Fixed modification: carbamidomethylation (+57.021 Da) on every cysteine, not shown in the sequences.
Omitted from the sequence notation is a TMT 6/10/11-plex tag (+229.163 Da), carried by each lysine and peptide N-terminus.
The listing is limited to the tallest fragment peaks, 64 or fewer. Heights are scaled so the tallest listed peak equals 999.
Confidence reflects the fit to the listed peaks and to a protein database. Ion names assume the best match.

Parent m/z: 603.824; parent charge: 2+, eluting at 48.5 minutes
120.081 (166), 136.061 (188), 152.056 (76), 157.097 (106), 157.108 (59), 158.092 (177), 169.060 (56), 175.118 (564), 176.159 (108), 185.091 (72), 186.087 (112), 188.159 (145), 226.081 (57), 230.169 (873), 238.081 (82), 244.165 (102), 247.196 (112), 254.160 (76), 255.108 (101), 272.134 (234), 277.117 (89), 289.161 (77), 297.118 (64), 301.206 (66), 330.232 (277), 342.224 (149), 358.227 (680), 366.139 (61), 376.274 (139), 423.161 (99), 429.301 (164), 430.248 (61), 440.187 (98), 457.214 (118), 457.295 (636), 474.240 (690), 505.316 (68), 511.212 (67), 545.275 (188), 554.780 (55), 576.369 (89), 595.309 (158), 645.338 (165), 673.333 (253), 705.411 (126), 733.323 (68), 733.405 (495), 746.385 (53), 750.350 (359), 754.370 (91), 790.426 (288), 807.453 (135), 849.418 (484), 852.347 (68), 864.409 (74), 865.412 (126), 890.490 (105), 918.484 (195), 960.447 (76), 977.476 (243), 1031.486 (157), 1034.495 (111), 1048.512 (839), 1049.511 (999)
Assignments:
- 120.081: imm(F)
- 157.108: y1-18
- 158.092: y1-17
- 175.118: y1
- 186.087: GQ internal
- 230.169: whole tag
- 272.134: y2-17
- 277.117: FE internal
- 289.161: y2
- 330.232: a1
- 358.227: b1
- 429.301: a2
- 457.214: y4-17
- 457.295: b2
- 474.240: y4
- 576.369: a3
- 595.309: parent-17^2
- 705.411: a4
- 733.323: y6-17
- 733.405: b4
- 750.350: y6
- 790.426: b5
- 849.418: y7
- 890.490: a6
- 918.484: b6
Possible identities:
#1 QVFEGQNR, near certain, 99%
Formula: C49[13C]4H84N15[15N]O16 | Explained intensity: 56% | Cleavages seen: 6 of 7 | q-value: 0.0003 | Residues whose order the peaks leave open: F3-E4

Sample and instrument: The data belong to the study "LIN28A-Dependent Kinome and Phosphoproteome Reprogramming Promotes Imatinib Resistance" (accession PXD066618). The analysed material came from Homo sapiens. The proteins underwent trypsin digestion. Note that the data were acquired on Q Exactive Plus with HCD fragmentation.